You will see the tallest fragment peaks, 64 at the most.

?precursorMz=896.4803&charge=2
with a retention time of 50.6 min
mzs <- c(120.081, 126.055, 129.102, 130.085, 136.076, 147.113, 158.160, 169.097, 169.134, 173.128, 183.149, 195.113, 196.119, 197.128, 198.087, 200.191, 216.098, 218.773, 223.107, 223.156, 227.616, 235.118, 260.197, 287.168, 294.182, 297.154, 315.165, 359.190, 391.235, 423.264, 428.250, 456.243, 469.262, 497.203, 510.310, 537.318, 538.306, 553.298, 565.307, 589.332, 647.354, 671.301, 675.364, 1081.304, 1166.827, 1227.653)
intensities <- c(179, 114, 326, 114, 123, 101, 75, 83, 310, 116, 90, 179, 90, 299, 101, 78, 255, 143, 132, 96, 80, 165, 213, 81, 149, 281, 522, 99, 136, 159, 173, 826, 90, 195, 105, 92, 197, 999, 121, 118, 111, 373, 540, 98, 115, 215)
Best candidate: NTVIHPPPVFHPPPVSG 0.90
Precursor mass error: -0.4 ppm
Explained intensity: 62%
Termini: one end was not made by the enzyme
Peaks accounted for: 359.190 -> y4 | 456.243 -> y5 | 553.298 -> y6 | 1227.653 -> y12 | 216.098 -> b2 | 315.165 -> b3 | 428.250 -> b4 | 565.307 -> b5 | 198.087 -> b2-H2O | 297.154 -> b3-H2O | 469.262 -> b9-H2O++ | 287.168 -> a3 | 169.134 -> int. PV-CO | 195.113 -> int. PP | 197.128 -> int. PV | 235.118 -> int. HP | 294.182 -> int. PPV | 391.235 -> int. PPPV | 675.364 -> int. PPPVFH | 120.081 -> immonium F

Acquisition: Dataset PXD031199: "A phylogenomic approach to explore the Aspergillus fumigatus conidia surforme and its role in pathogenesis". Sample conditions: material: conidial surface peptides (trypsin shaving); medium: potato dextrose agar. Enzymatic digestion was performed using trypsin. Acquisition was done on Q Exactive HF.